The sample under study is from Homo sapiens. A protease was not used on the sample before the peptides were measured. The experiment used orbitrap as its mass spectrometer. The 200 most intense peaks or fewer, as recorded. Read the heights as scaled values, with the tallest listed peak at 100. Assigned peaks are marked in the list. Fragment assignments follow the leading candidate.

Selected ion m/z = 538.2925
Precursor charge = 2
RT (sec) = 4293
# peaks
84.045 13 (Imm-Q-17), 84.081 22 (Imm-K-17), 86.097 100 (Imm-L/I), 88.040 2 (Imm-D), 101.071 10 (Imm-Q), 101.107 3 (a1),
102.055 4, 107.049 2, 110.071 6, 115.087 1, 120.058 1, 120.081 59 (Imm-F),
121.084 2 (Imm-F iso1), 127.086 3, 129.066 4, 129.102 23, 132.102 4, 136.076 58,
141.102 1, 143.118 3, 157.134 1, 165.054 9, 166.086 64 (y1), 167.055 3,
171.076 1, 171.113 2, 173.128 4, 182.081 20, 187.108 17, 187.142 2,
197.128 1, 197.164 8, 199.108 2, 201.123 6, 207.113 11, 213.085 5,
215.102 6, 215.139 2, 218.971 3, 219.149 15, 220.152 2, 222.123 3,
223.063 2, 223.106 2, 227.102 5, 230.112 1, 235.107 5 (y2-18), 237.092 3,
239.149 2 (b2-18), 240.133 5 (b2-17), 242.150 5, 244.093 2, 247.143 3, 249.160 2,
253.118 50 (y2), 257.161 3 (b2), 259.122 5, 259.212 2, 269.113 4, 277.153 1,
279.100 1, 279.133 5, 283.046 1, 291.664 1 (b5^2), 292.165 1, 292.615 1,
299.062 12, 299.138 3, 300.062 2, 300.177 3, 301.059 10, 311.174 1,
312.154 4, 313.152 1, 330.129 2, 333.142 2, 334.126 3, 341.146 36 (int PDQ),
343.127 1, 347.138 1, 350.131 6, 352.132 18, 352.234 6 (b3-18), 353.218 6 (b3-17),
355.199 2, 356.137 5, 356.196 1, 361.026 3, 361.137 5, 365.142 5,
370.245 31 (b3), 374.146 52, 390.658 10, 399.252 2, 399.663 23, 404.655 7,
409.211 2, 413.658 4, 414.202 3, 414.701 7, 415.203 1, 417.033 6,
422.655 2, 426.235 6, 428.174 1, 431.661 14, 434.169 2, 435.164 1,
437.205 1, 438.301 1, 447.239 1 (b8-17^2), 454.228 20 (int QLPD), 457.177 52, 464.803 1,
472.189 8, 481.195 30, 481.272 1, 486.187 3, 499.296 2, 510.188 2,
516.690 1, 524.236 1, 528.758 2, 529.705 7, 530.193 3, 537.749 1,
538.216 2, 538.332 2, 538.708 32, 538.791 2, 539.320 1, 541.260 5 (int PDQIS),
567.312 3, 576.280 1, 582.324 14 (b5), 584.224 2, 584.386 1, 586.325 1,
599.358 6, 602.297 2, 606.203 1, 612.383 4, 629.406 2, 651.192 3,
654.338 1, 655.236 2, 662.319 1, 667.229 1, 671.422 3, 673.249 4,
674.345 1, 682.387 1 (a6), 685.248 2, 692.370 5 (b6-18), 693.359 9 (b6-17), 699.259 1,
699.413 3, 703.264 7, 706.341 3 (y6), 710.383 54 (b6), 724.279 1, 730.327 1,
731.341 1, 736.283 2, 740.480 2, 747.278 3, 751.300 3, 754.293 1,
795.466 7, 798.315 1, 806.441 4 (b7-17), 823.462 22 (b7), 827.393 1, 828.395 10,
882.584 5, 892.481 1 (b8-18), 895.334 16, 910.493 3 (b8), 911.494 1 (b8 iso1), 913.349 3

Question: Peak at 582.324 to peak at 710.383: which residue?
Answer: The gap is 128.059, which matches glutamine (Q), residue mass 128.059.

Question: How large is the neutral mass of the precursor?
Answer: 1074.570 Da, calculated as (m/z − 1.00728) × 2.

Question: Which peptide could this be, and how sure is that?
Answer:
* KQLPDQISF: confident

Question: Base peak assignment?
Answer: The identity of the m/z 86.097 peak is Imm-L/I: the immonium ion of leucine or isoleucine.

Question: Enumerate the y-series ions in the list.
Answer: y1, y2 and y6.